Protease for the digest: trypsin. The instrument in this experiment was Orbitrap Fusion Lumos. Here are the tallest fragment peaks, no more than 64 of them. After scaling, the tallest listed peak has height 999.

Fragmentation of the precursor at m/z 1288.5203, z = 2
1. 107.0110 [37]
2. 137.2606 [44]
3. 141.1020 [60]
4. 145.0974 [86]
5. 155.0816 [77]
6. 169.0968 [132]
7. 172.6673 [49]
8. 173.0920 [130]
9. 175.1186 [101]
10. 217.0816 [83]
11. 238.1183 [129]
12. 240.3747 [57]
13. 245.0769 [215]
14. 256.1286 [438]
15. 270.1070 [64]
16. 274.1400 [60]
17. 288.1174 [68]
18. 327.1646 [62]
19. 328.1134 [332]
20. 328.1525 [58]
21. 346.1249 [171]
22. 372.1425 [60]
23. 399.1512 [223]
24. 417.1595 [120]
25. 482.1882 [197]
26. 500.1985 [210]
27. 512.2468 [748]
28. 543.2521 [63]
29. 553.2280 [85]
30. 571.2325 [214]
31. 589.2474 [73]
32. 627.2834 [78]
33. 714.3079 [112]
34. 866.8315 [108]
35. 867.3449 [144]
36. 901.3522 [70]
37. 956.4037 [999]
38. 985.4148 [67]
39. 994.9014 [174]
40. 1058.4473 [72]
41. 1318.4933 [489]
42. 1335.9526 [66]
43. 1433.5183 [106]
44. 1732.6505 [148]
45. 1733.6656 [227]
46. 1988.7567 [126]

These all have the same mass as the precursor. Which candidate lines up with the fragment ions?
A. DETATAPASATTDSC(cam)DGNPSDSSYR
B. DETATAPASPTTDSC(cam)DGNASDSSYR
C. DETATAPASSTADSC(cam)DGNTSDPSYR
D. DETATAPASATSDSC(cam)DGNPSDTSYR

B, namely DETATAPASPTTDSC(cam)DGNASDSSYR. Matches (b and y ions) = 10 for A, 13 for B, 7 for C and 7 for D.

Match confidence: very strong, 99%
Identified fragments: 141.10 -> int. AP-CO | 145.10 -> int. TA-CO | 155.08 -> int. TA-H2O | 169.10 -> int. AP | 173.09 -> int. TA | 175.12 -> y1 | 217.08 -> a2 | 238.12 -> int. PAS-H2O | 245.08 -> b2 | 256.13 -> int. PAS | 274.14 -> int. TAT | 327.16 -> int. APAS | 328.11 -> b3-H2O | 346.12 -> b3 | 399.15 -> b4-H2O | 417.16 -> b4 | 500.20 -> b5-H2O | 512.25 -> y4 | 571.23 -> b6-H2O | 589.25 -> b6 | 627.28 -> y5 | 714.31 -> y6 | 866.83 -> y16²⁺ | 901.35 -> y17-H2O²⁺ | 956.40 -> y9 | 1318.49 -> y12 | 1433.52 -> y13 | 1732.65 -> y16 | 1733.67 -> y16 M+1